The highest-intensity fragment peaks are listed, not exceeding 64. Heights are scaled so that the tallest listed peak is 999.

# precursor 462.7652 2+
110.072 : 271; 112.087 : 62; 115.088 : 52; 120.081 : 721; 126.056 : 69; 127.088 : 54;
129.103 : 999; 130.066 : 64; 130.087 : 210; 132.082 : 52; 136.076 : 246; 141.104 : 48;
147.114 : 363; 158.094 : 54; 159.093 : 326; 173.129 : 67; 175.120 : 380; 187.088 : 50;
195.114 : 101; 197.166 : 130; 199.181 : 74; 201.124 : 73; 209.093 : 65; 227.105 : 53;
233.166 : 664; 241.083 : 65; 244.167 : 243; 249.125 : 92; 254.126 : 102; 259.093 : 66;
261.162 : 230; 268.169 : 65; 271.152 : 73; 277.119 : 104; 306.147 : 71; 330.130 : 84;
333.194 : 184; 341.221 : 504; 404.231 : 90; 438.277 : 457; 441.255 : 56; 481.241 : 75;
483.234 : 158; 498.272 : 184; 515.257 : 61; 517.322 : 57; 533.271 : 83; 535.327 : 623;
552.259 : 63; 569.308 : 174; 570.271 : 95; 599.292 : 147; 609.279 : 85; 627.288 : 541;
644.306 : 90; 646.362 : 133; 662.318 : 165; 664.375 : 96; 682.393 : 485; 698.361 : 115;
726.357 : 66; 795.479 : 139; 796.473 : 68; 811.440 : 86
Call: IFEPPPPK (confidence 0.99)
Modified residues: none
Calculated monoisotopic mass: 923.5117 Da
Precursor error: +4.5 ppm
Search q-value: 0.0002
Source protein: ATP-dependent RNA helicase DHX15 (DHX15, O43143)
Precursor neutral mass: 923.516 Da
Residues whose order the peaks leave open: none
Matched peaks: {"120.081": "Imm-F", "129.103": "y1-18", "130.087": "y1-17", "147.114": "y1", "233.166": "a2", "244.167": "y2", "261.162": "b2", "268.169": "y5(2+)", "341.221": "y3", "438.277": "y4", "535.327": "y5", "646.362": "y6-18", "664.375": "y6", "811.440": "y7"}

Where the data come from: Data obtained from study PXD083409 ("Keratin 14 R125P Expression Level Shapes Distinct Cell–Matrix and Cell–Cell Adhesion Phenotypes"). Species of origin: Homo sapiens. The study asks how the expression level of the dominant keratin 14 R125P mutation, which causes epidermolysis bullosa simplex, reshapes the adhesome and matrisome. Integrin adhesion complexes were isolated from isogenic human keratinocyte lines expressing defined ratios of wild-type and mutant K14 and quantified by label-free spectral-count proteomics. The sample: material: integrin adhesion complexes from keratinocytes; time: 72 h culture; extract: DTBP-crosslinked integrin adhesion complex isolation, in-gel trypsin digestion. Enzymatic digestion was performed using trypsin. Measurements were performed with Q Exactive HF as the instrument.